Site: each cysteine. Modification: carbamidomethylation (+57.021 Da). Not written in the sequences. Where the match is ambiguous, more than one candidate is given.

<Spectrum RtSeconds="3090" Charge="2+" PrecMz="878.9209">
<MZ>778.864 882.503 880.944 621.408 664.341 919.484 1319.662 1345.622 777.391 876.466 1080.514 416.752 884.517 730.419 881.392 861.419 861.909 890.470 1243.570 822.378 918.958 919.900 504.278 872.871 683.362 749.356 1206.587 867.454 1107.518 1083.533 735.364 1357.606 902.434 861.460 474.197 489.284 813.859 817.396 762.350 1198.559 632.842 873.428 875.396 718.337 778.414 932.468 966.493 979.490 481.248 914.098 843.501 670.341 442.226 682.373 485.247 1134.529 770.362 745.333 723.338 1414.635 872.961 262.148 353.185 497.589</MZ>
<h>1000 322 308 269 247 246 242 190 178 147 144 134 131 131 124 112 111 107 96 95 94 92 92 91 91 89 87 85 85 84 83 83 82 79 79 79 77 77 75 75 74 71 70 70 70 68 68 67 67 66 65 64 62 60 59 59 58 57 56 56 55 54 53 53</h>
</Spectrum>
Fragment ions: 504.278 y4, 867.454 y7 +SYI, 1083.533 y9 +SE, 1198.559 y10 +D, 1345.622 y11 +F, 778.864 y13++ +PN, 822.378 y14++ +S, 813.859 y14-NH3++, 474.197 int PNFD
Suggested sequence: LSPNFDSESYISELR
Estimated confidence: near certain
Not ruled out: none in contention
Elemental formula: C77H117N19O28
Calculated mass: 1755.8315 Da
Error: -2.4 ppm
Share of listed intensity explained: 24%
Backbone bonds with an ion: 7 of 14
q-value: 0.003
Specificity: one end was not made by the enzyme
Order not shown by the fragments: P3-N4, S7-E8, S9-I11, S12-R15

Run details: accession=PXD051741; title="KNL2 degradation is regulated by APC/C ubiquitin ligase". The sample was prepared from Arabidopsis thaliana. Sample details: extract: IgG bead affinity purification, in-gel tryptic digest. Proteins were cut into peptides with trypsin. Instrument of acquisition: maXis.